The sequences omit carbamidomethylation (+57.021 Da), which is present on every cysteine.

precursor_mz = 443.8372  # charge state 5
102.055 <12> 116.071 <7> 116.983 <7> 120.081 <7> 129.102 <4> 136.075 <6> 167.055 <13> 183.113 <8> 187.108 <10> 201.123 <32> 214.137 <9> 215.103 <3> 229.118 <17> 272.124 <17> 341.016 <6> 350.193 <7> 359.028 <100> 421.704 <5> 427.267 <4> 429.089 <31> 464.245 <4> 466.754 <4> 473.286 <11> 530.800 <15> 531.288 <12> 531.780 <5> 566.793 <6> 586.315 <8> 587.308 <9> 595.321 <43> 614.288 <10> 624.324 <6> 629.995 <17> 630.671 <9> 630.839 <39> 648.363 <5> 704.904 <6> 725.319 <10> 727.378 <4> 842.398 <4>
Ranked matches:
1. VEVERDNLAEDIMRLREK, 90%
Modified residues: none
Precursor error: +3.1 ppm
Backbone bonds with an ion: 7 of 17
From protein: Vimentin (VIM, P08670)
Taxon: Homo sapiens
Order not fixed by the main ion series: V1-E2, E4-N7, I12-K18
Identified fragments:
102.055  imm. E
129.102  y1-H2O
201.123  a2
229.118  b2
421.704  b7++
473.286  y7++
530.800  y8++
586.315  y9-H2O++
595.321  y9++
629.995  y15+++
630.839  y10++
842.398  b7

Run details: The origin of the sample is Homo sapiens. The enzyme used for digestion was trypsin. The method of fragmentation was HCD.